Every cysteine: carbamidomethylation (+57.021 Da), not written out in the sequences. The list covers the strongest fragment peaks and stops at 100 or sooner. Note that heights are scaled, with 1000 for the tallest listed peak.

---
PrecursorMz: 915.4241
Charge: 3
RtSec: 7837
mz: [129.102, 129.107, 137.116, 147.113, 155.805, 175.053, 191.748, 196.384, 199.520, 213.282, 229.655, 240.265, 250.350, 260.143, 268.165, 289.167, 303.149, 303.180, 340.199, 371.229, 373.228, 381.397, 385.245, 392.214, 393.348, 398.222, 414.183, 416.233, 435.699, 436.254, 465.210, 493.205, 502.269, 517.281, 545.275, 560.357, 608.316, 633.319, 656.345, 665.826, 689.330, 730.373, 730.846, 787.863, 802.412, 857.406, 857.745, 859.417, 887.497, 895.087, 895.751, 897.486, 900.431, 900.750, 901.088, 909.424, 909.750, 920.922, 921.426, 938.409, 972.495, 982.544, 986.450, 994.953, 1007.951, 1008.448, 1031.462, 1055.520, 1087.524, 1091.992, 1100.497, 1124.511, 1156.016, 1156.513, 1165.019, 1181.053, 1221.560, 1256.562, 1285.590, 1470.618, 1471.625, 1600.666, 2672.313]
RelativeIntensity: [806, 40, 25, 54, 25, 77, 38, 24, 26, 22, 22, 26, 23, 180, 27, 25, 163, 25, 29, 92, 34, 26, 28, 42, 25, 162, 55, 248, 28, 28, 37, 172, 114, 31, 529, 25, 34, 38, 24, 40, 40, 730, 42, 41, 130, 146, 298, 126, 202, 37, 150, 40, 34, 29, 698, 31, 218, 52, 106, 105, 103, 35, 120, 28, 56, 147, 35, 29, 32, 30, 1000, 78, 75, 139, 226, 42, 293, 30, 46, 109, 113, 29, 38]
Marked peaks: 147.113 -> y1 +K, 392.214 -> y4 +GTS, 633.319 -> y7 +GPS, 730.373 -> y8 +P, 859.417 -> y9 +E, 972.495 -> y10 +L, 1087.524 -> y11 +D, 608.316 -> y12^2 +K, 665.826 -> y13^2 +D, 787.863 -> y15^2 +DE, 938.409 -> y18^2 +GED, 994.953 -> y19^2 +L, 1100.497 -> y21^2 +PN, 1165.019 -> y22^2 +E, 1221.560 -> y23^2 +L, 857.406 -> y24^3 +K, 175.053 -> b1 +(carb)-M, 303.149 -> b2 +K, 416.233 -> b3 +L, 545.275 -> b4 +E, 1055.520 -> b9, 1007.951 -> b17^2, 129.102 -> y1-H2O, 1091.992 -> y21-NH3^2, 1156.016 -> y22-H2O^2, 1156.513 -> y22-NH3^2, 398.222 -> b3-H2O, 1124.511 -> b20-H2O^2, 517.281 -> a4, 909.424 -> parent-H2O^3, 909.750 -> parent-NH3^3, 371.229 -> internal-KLE, 857.745 -> y24^3 iso1
Likeliest peptide: (carb)-MKLEPNLGEDDEDKDLEPGPSGTSK [very high]
Elemental formula: C113H182N30O47S | Precursor mass error: +0.4 ppm | Explained intensity: 64% | Neutral mass: 2743.250 Da

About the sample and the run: In terms of species, the sample is from Homo sapiens. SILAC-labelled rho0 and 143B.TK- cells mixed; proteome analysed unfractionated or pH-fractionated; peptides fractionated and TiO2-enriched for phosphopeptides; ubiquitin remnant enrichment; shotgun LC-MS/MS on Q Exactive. Experimental condition: material: cells; strain: 143B.TK- and its rho0 derivative (mixed); method: SILAC labelling, Q Exactive; silac mix: rho0 cells versus parental 143B.TK- cells. The protein sample was treated with trypsin for digestion. How were the ions fragmented? By HCD.